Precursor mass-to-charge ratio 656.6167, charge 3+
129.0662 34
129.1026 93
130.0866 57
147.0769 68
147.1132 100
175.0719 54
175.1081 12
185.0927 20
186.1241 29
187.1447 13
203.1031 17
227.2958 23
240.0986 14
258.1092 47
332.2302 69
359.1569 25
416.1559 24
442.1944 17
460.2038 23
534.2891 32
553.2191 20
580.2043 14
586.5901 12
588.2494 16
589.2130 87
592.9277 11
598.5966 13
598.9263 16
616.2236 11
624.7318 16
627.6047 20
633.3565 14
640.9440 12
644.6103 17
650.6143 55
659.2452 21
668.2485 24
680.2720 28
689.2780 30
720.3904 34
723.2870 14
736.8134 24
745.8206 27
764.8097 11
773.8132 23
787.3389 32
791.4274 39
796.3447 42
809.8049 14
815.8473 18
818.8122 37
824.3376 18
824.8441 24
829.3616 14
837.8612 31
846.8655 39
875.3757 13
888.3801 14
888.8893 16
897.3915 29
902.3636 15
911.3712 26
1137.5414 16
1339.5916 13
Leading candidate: SSTTTISDGSSDASVSDGKK and a calcium ion in place of two protons (+37.947 Da), position not fixed by the fragments (0.90)
Precursor neutral mass: 1966.828 Da
Labelled peaks: 147.1132 = y1, 129.1026 = y1-18, 332.2302 = y3, 147.0769 = a2, 130.0866 = y1-17, 650.6143 = parent-18^3+, 175.0719 = b2, 258.1092 = b3-18, 796.3447 = y16^2+, 791.4274 = y8, 846.8655 = y17^2+, 720.3904 = y7, 534.2891 = y5, 787.3389 = y16-18^2+, 837.8612 = y17-18^2+, 689.2780 = y14^2+, 897.3915 = y18^2+, 186.1241 = internal-GK, 680.2720 = y14-18^2+, 745.8206 = y15^2+, 911.3712 = b19^2+, 359.1569 = b4-18, 736.8134 = y15-18^2+, 460.2038 = b5-18, 185.0927 = internal-TT-18, 627.6047 = y19^3+, 203.1031 = internal-TT, 888.8893 = y18-18^2+ iso1, 598.9263 = y18^3+ iso1, 1137.5414 = y12, 902.3636 = b19-18^2+, 633.3565 = y6, 888.3801 = y18-18^2+, 598.5966 = y18^3+, 175.1081 = internal-TT-28

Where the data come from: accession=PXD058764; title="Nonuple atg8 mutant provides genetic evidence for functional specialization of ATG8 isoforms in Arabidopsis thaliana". Species: Arabidopsis thaliana. Conditions of this sample: strain: Col-0; material: seedlings, 7-day-old; extract: streptavidin pull-down of biotinylated proteins, on-bead trypsin digest. Proteolysis: trypsin. MS2 spectra: HCD, acquired on Orbitrap Exploris 480.